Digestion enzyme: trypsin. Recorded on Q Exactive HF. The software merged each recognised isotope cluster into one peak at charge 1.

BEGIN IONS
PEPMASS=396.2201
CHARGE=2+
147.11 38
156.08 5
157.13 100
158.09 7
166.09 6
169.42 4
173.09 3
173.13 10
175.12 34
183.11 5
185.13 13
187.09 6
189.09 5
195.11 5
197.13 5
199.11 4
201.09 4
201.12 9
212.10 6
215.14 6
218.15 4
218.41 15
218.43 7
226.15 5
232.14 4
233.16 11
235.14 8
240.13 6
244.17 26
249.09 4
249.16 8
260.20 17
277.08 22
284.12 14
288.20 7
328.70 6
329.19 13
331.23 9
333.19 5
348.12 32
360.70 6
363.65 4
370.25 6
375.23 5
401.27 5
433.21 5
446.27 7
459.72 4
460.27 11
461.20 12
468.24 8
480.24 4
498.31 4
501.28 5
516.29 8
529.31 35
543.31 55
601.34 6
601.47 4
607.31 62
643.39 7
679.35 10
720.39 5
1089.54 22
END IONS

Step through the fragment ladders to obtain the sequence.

The neutral mass of the precursor (m/z 396.2201, 2+) is 790.426 Da.

For the y series, read from the C-terminus and start from water plus a proton (19.018):
y1 147.11: +128.09 = K
y2 260.20: +113.09 = L/I
y3 331.23: +71.03 = A
y4 460.27: +129.04 = E
y5 607.31: +147.04 = M(+15.99)
y6 720.39: +113.08 = L/I
Beyond the last y ion, up to the whole peptide (MH+): 71.04 = A

We read the b series from the N-terminus, starting from a proton (1.007):
b2 185.13: +184.12 = a gap, perhaps A + L/I
b4 461.20: +276.07 = a gap, perhaps E + M(+15.99)
The last b ion falls 312.22 short of MH+ minus water, which corresponds to a stretch of undetermined residues

Peptide match AIM(ox)EAIK; calc. mass 790.426 Da. Caveat: nothing in these steps tells L from I.

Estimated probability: 99%
Annotation:
- 157.13: a2
- 607.31: y5
- 543.31: y5-CH4SO
- 147.11: y1
- 348.12: int. M(ox)EA
- 260.20: y2
- 185.13: b2
- 461.20: b4
- 460.27: y4
- 331.23: y3
- 360.70: y6++
- 328.70: y6-CH4SO++
- 433.21: a4
- 720.39: y6